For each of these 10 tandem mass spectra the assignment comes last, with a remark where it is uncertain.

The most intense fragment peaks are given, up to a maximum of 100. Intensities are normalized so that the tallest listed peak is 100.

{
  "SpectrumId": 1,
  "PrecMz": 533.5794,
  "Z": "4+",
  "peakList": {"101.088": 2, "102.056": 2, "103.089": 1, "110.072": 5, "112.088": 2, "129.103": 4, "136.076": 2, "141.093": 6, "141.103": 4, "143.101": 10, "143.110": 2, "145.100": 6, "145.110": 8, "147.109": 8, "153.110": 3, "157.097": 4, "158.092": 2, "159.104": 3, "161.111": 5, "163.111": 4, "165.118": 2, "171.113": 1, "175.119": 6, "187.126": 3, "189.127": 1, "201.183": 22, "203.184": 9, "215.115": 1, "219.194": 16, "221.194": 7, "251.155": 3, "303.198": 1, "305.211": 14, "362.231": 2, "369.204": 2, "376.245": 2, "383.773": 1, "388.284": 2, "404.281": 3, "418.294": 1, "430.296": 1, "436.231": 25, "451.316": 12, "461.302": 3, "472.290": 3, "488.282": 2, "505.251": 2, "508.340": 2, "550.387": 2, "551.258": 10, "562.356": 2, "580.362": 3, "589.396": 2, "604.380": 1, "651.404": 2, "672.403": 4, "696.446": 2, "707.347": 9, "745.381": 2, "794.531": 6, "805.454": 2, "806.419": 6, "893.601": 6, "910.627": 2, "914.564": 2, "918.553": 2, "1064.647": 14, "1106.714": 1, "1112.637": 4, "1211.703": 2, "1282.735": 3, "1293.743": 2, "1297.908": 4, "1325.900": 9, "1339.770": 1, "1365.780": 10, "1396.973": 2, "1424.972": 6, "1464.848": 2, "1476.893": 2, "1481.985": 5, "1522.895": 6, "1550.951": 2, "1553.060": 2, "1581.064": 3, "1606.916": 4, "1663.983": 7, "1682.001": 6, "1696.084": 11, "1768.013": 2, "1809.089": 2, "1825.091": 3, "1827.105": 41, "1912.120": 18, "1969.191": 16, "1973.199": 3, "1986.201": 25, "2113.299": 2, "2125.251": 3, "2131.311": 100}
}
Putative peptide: (+304.21)-GK(+304.21)VK(+304.21)VGVN(+0.98)GFGR (prob. 0.99)
Elemental formula: C75[13C]21H163N26[15N]3O24
Protein match: Glyceraldehyde-3-phosphate dehydrogenase (GAPDH, P04406)
Species: Homo sapiens
Fragment ions: y1 +R at 175.119 | y4 +GFG at 436.231 | y5 +N(+0.98) at 551.258 | y7 +GV at 707.347 | y8 +V at 806.419 | b1 +(+304.21)-G at 362.231 | b2 +K(+304.21) at 794.531 | b3 +V at 893.601 | b4 +K(+304.21) at 1325.900 | b5 +V at 1424.972 | b6 +G at 1481.985 | b7 +V at 1581.064 | b8 +N(+0.98) at 1696.084 | y1-NH3 at 158.092 | y2-NH3 at 215.115 | a4 at 1297.908 | a5 at 1396.973 | a7 at 1553.060 | parent at 2131.311 | imm. R-NH3 at 112.088 | whole tag at 305.211

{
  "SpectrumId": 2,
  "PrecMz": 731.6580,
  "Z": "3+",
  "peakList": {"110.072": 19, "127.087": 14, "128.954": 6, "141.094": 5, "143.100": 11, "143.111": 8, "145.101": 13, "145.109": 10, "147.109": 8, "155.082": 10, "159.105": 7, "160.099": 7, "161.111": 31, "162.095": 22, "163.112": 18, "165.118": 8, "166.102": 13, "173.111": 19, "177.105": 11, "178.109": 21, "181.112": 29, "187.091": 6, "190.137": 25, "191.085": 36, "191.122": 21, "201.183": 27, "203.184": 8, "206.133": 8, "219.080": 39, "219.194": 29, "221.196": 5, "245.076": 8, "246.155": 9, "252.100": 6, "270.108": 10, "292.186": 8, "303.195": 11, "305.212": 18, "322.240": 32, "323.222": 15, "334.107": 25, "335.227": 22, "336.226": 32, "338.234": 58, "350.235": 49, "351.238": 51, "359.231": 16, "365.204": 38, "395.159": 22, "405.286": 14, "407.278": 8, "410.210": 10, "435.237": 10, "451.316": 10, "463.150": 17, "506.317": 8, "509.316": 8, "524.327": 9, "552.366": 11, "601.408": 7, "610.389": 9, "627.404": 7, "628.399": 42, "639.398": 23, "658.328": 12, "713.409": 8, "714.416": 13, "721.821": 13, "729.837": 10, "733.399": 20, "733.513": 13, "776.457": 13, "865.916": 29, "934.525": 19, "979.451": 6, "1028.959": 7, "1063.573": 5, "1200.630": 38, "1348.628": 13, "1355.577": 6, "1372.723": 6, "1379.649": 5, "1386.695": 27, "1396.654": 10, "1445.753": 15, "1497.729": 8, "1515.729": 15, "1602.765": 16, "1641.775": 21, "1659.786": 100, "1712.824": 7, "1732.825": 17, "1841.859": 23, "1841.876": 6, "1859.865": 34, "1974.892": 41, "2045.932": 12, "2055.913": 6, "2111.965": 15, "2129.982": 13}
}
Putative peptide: M(+15.99)ADEAGSEADHEGTHSTK(+304.21) (prob. 0.99)
Elemental formula: C80[13C]7H137N26[15N]O37S
Protein match: Fibrinogen alpha chain (FGA, P02671)
Species: Homo sapiens
Fragment ions: y1 +K(+304.21) at 451.316 | y2 +T at 552.366 | y3 +S at 639.398 | y4 +H at 776.457 | y6 +GT at 934.525 | y7 +E at 1063.573 | y8 +H at 1200.630 | y9^2+ +D at 658.328 | y10 +A at 1386.695 | y11 +E at 1515.729 | y12 +S at 1602.765 | y13 +G at 1659.786 | y14^2+ +A at 865.916 | y15 +E at 1859.865 | y16 +D at 1974.892 | y17 +A at 2045.932 | b2 +M(+15.99)A at 219.080 | b3 +D at 334.107 | b4 +E at 463.150 | y11-H2O at 1497.729 | y13-H2O at 1641.775 | y14-H2O at 1712.824 | y15-H2O at 1841.859 | b2-CH4SO at 155.082 | b3-CH4SO at 270.108 | a2 at 191.085 | imm. H at 110.072 | whole tag at 305.212

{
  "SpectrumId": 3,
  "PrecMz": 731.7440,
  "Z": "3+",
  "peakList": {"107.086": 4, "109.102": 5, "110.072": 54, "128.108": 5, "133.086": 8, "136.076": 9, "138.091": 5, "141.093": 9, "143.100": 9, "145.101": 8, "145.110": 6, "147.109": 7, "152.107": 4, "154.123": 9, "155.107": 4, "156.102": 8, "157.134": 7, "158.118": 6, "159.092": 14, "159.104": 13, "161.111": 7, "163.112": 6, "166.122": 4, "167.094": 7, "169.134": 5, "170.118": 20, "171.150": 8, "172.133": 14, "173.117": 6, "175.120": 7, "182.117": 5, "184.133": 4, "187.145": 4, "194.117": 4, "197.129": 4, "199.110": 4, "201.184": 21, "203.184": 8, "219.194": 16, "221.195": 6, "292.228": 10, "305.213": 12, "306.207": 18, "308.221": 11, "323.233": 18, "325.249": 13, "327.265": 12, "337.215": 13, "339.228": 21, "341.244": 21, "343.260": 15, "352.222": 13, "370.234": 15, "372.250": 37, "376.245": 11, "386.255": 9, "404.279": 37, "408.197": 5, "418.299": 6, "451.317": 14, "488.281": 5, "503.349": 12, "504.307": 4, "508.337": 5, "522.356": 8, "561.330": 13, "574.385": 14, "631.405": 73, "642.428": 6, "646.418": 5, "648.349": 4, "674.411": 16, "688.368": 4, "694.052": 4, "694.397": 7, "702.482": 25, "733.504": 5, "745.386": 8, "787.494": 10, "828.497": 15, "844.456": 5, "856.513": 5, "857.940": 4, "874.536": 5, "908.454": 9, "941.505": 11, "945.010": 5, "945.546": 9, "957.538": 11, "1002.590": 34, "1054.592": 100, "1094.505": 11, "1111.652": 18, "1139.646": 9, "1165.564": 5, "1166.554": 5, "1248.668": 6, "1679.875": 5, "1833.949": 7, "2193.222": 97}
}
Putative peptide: (+304.21)-AQGLLSAGHPEGEQIIRL (prob. 0.99)
Elemental formula: C89[13C]7H161N28[15N]O29
Protein match: Spectrin beta chain, erythrocytic (SPTB, P11277)
Species: Homo sapiens
Fragment ions: y5 at 642.428 | y7 +GE at 828.497 | y8 +E at 957.538 | y9 +P at 1054.592 | y11 +GH at 1248.668 | b1 +(+304.21)-A at 376.245 | b2 +Q at 504.307 | b3 +G at 561.330 | b4 +L at 674.411 | b5 +L at 787.494 | b6 +S at 874.536 | b8 +AG at 1002.590 | b9 +H at 1139.646 | b14 at 1679.875 | b6-H2O at 856.513 | b16-NH3^2+ at 945.010 | a4 at 646.418 | a9 at 1111.652 | parent at 2193.222 | imm. H at 110.072 | whole tag at 305.213

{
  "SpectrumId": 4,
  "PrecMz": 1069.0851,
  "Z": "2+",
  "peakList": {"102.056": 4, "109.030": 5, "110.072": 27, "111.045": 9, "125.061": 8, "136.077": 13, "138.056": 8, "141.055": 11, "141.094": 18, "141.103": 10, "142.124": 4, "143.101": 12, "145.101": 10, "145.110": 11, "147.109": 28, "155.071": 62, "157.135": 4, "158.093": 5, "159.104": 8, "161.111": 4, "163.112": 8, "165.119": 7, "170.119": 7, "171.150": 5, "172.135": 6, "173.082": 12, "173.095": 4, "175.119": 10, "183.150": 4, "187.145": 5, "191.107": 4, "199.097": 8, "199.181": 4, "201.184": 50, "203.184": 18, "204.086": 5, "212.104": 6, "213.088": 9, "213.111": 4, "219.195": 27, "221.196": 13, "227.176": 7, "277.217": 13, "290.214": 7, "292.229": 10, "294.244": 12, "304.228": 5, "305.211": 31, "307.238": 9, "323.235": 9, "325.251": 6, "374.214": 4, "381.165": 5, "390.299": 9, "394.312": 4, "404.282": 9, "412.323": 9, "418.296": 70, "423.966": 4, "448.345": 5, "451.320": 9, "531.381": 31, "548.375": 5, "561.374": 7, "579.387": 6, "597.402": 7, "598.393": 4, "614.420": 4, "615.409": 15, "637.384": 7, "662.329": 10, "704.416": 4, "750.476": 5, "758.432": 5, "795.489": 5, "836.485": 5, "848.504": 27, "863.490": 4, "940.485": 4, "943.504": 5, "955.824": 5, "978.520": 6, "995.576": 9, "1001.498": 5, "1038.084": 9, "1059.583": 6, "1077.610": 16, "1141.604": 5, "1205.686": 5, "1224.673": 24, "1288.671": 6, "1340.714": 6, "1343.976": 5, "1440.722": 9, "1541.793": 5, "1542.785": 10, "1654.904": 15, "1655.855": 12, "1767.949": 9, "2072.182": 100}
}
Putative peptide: (+304.21)-IITTDFPLYFVIM(+15.99)SR isolated at M+1 (prob. 0.65)
Fragment ions: y1 +R at 175.119 | y9 at 1141.604 | y10 +F at 1288.671 | b1 +(+304.21)-I at 418.296 | b2 +I at 531.381 | b5 +TTD at 848.504 | b6 +F at 995.576 | b8 +PL at 1205.686 | y1-NH3 at 158.093 | y9-CH4SO at 1077.610 | y10-CH4SO at 1224.673 | y13-CH4SO at 1541.793 | b3-H2O at 614.420 | a1 at 390.299 | parent-H2O^2+ at 1059.583 | imm. Y at 136.077 | whole tag at 305.211 | y13-CH4SO isotope at 1542.785

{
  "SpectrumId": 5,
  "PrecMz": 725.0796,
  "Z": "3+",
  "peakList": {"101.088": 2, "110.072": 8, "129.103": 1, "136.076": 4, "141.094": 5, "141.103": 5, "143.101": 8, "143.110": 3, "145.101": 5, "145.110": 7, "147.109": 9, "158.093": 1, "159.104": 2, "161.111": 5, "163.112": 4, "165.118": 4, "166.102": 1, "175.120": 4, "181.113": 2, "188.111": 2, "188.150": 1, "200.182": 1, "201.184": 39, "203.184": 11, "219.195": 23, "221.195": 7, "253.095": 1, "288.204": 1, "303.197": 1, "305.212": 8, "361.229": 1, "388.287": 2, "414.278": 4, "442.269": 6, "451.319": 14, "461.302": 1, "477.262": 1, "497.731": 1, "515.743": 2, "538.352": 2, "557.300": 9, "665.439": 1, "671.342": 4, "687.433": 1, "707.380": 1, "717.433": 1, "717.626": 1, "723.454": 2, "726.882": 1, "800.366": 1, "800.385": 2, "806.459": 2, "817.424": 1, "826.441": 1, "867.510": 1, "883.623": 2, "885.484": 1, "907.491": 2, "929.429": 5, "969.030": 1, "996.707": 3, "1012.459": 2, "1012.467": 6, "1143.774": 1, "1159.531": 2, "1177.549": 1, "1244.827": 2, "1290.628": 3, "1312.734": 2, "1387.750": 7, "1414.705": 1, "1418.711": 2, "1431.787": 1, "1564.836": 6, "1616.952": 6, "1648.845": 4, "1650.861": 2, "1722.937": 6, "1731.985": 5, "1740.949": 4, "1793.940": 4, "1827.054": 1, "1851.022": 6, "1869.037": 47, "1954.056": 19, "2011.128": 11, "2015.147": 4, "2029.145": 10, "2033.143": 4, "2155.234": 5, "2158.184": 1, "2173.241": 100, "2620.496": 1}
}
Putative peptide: (+304.21)-HDNEETFLK(+304.21)K(+304.21) (prob. 0.99)
Elemental formula: C76[13C]21H157N24[15N]3O28
Protein match: Albumin (ALB, P02768)
Species: Homo sapiens
Fragment ions: y1 +K(+304.21) at 451.319 | y2 +K(+304.21) at 883.623 | y3 +L at 996.707 | y4 +F at 1143.774 | y5 +T at 1244.827 | y6^2+ +E at 687.433 | y8 +NE at 1616.952 | y9 +D at 1731.985 | b1 +(+304.21)-H at 442.269 | b2 +D at 557.300 | b3 +N at 671.342 | b4 +E at 800.385 | b5 +E at 929.429 | b6^2+ +T at 515.743 | b7 +F at 1177.549 | b8 +L at 1290.628 | b9 +K(+304.21) at 1722.937 | b6-H2O at 1012.467 | b7-H2O at 1159.531 | a1 at 414.278 | parent at 2173.241 | imm. H at 110.072 | whole tag at 305.212

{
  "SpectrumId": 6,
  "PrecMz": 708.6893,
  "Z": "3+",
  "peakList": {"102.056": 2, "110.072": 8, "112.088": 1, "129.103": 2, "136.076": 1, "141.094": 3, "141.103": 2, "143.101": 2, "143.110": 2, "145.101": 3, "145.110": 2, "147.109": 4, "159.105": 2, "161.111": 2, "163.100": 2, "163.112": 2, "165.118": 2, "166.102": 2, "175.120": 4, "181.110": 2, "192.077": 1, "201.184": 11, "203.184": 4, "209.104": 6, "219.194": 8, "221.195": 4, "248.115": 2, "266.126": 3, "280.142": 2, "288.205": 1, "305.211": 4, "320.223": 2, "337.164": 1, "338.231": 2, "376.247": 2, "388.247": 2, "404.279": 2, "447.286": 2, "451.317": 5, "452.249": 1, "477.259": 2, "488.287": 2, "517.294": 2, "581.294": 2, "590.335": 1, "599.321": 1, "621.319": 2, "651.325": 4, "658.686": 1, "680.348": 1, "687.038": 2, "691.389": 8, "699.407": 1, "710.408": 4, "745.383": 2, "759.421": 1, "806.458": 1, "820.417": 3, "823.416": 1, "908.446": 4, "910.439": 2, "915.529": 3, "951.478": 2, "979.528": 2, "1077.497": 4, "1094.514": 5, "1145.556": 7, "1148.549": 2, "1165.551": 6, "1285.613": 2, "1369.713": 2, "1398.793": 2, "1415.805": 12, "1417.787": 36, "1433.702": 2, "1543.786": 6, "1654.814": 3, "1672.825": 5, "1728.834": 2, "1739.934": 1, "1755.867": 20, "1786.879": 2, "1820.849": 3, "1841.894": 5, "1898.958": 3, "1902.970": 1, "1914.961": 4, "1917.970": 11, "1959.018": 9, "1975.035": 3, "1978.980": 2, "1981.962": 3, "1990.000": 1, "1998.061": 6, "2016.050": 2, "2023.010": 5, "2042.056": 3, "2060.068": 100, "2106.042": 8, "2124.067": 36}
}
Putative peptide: (+304.21)-M(+15.99)ELERPGGNEITRGGST (prob. 0.60)
Fragment ions: y8 at 820.417 | y12 at 1145.556 | y13^2+ +R at 651.325 | y15 +LE at 1543.786 | y16 +E at 1672.825 | b1 +(+304.21)-M(+15.99) at 452.249 | b2 +E at 581.294 | b4 +LE at 823.416 | b5 +R at 979.528 | b10 at 1433.702 | b15 at 1917.970 | y1-H2O at 102.056 | y16-H2O at 1654.814 | b2-CH4SO at 517.294 | b4-CH4SO at 759.421 | b10-CH4SO at 1369.713 | b13-CH4SO at 1739.934 | parent at 2124.067 | imm. R-NH3 at 112.088 | whole tag at 305.211

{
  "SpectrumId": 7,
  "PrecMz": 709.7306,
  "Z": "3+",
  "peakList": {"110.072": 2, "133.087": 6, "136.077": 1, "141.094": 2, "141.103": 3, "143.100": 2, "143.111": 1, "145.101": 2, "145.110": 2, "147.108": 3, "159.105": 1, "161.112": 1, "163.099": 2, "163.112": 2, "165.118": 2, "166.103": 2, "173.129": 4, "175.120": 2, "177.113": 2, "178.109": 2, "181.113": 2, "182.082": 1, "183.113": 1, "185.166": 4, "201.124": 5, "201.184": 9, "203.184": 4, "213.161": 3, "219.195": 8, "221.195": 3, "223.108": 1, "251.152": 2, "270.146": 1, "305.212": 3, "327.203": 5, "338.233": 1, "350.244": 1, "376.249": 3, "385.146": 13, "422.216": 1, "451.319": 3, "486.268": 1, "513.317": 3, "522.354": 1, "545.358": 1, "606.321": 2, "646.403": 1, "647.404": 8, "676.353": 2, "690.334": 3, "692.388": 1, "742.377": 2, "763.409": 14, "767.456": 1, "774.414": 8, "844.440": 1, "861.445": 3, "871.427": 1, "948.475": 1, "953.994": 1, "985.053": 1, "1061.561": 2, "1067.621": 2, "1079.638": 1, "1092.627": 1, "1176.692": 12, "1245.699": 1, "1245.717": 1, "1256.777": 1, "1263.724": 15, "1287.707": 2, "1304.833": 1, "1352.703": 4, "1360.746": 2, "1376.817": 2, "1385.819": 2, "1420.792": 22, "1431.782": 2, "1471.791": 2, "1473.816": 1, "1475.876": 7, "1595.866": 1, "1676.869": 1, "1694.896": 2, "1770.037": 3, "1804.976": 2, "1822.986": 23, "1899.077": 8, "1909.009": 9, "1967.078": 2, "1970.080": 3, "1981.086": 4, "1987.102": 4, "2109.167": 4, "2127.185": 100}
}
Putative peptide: LDELRDEGK(+304.21)ASSAK(+304.21) (prob. 0.70)
Fragment ions: y1 +K(+304.21) at 451.319 | y2 +A at 522.354 | y5 +ASS at 767.456 | y7 +GK(+304.21) at 1256.777 | y8 +E at 1385.819 | y11 +LRD at 1770.037 | y12 +E at 1899.077 | b6 at 742.377 | b7 +E at 871.427 | b9 +GK(+304.21) at 1360.746 | b10 +A at 1431.782 | b13 +SSA at 1676.869 | a2 at 201.124 | parent at 2127.185 | whole tag at 305.212

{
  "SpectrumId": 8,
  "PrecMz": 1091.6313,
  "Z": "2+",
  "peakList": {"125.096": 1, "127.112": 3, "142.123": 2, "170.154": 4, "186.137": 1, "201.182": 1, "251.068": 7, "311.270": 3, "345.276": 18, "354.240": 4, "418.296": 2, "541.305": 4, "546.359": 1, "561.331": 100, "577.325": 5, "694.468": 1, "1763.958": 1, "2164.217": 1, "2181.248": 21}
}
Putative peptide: (+304.21)-LQEAAELEAVELPVPIR isolated at M+1 (prob. 0.60)
Fragment ions: y6 at 694.468 | y16 at 1763.958 | b1 +(+304.21)-L at 418.296 | b2 +Q at 546.359 | parent at 2181.248

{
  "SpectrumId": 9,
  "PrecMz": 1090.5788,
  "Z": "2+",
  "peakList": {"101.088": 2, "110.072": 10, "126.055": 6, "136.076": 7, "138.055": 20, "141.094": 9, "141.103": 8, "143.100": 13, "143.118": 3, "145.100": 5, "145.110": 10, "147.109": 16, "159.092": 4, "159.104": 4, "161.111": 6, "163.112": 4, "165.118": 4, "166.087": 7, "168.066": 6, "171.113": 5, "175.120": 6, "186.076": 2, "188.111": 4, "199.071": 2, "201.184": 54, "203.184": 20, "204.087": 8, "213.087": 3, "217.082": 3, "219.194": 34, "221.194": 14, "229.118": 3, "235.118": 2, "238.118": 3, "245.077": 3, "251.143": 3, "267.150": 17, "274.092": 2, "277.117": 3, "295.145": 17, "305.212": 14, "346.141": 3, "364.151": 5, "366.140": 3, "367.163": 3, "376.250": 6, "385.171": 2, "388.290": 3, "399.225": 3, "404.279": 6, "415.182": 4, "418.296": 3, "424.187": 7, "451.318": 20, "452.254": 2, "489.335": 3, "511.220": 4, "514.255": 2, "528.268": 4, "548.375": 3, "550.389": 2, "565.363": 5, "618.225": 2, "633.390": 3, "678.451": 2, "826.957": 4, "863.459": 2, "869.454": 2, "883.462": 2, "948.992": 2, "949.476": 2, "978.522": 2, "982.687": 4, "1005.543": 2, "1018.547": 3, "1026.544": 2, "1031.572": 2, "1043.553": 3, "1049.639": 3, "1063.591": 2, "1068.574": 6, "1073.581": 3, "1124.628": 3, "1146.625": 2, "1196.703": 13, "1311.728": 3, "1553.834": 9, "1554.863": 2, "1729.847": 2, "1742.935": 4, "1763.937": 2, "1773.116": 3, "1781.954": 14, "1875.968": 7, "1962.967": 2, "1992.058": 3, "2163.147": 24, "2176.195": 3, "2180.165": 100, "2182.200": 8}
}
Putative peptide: GLIDEVNQDFTNRINK(+304.21) (prob. 0.90)
Elemental formula: C87[13C]7H154N27[15N]O31
Protein match: Fibrinogen alpha chain (FGA, P02671)
Species: Homo sapiens
Fragment ions: y1 +K(+304.21) at 451.318 | y2 +N at 565.363 | y3 +I at 678.451 | y6 +TNR at 1049.639 | y7 +F at 1196.703 | y8 +D at 1311.728 | y10 +NQ at 1553.834 | y11^2+ +V at 826.957 | y12 +E at 1781.954 | y13^2+ +D at 948.992 | y14^2+ +I at 1005.543 | b2 +GL at 171.113 | b4 +ID at 399.225 | b5 +E at 528.268 | b15 at 1729.847 | y12-H2O at 1763.937 | y14-H2O at 1992.058 | a2 at 143.118 | parent at 2180.165 | whole tag at 305.212

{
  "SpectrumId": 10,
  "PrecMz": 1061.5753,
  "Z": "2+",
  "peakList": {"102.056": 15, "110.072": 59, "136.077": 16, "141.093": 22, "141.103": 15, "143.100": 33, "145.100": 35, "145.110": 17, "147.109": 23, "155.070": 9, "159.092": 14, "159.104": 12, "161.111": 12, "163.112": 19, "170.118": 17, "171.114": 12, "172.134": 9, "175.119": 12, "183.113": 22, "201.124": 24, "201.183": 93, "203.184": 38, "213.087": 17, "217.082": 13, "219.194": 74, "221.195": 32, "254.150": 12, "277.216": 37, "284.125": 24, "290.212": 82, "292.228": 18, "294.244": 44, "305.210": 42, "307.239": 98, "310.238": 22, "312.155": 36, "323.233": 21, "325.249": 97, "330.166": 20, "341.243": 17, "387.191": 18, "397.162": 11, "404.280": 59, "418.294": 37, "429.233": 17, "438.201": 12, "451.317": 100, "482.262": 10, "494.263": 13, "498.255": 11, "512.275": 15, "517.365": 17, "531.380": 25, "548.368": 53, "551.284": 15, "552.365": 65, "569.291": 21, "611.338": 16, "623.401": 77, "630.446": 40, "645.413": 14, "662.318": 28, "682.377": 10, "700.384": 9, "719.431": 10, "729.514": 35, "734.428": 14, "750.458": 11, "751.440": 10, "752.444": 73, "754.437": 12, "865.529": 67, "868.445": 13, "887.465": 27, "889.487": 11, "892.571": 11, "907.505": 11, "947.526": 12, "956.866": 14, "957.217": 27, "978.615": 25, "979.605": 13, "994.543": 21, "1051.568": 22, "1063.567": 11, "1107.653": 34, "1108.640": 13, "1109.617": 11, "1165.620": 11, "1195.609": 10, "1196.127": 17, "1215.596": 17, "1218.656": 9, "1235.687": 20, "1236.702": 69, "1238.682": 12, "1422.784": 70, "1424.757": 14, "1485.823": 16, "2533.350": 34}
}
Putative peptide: LSEVASLWEELLEATK(+304.21) (prob. 0.99)
Elemental formula: C89[13C]7H156N21[15N]O31
Protein match: Spectrin alpha chain, erythrocytic 1 (SPTA1, P02549)
Species: Homo sapiens
Fragment ions: y1 +K(+304.21) at 451.317 | y2 +T at 552.365 | y3 +A at 623.401 | y4 +E at 752.444 | y5 +L at 865.529 | y6 +L at 978.615 | y7 +E at 1107.653 | y8 +E at 1236.702 | y9 +W at 1422.784 | b2 +LS at 201.124 | b3 +E at 330.166 | b4 +V at 429.233 | b7 +ASL at 700.384 | y4-H2O at 734.428 | b2-H2O at 183.113 | b3-H2O at 312.155 | b5-H2O at 482.262 | b6-H2O at 569.291 | b7-H2O at 682.377 | b8-H2O at 868.445 | imm. E at 102.056 | imm. W at 159.092 | whole tag at 305.210

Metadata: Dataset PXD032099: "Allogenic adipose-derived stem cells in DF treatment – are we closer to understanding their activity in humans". Sample source (organism): Homo sapiens. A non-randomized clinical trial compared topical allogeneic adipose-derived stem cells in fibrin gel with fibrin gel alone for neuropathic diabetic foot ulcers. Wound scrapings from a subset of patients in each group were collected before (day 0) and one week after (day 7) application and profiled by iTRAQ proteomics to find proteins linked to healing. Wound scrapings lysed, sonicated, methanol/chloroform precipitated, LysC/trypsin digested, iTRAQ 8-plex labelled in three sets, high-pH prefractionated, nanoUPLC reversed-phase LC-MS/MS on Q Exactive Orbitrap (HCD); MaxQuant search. Peptides were generated by digestion with trypsin. Instrument: Q Exactive. The software merged each recognised isotope cluster into one peak at charge 1.